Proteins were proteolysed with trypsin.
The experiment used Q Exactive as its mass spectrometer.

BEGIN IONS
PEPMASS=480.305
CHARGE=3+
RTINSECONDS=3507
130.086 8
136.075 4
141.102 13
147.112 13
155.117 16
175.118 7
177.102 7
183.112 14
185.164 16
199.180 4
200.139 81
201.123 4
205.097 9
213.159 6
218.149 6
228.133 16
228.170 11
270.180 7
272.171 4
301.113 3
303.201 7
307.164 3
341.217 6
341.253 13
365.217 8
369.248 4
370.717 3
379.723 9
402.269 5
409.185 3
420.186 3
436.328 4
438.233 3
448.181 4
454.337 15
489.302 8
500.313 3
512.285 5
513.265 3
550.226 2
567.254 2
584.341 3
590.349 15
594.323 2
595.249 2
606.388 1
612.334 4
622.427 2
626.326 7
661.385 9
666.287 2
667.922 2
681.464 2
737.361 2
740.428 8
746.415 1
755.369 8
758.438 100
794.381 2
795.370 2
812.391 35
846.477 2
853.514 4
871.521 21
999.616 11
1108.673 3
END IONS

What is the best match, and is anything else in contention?
NIIVKIPATSVGVK
Estimated probability: 99%
Other contenders: -

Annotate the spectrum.
y8 = 758.438 | a2 = 200.139 | y9 = 871.521 | b2 = 228.133 | internal IV-28 = 185.164 | internal IIVK = 454.337 | y6 = 590.349 | y1 = 147.112 | internal IVK = 341.253 | y2-18 = 228.170 | y10 = 999.616 | y7 = 661.385 | y8^2 = 379.723 | y8-18 = 740.428 | y1-17 = 130.086 | y5 = 489.302 | y3 = 303.201 | b3 = 341.217 | internal IV = 213.159 | y4 = 402.269 | y9-18 = 853.514 | y10^2 = 500.313 | internal PATSVG = 513.265 | y8-18^2 = 370.717 | b6 = 681.464 | y12^2 = 606.388

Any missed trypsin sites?
1 found, after K5.

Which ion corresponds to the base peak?
Ion y8 is the peak at m/z 758.438: the last 8 residues (PATSVGVK), charge 1+.

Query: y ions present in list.
y1, y3, y4, y5, y6, y7, y8, y9, y10 and y12.

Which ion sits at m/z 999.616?
You are looking at y10 at m/z 999.616, which corresponds to the last 10 residues (KIPATSVGVK), charge 1+.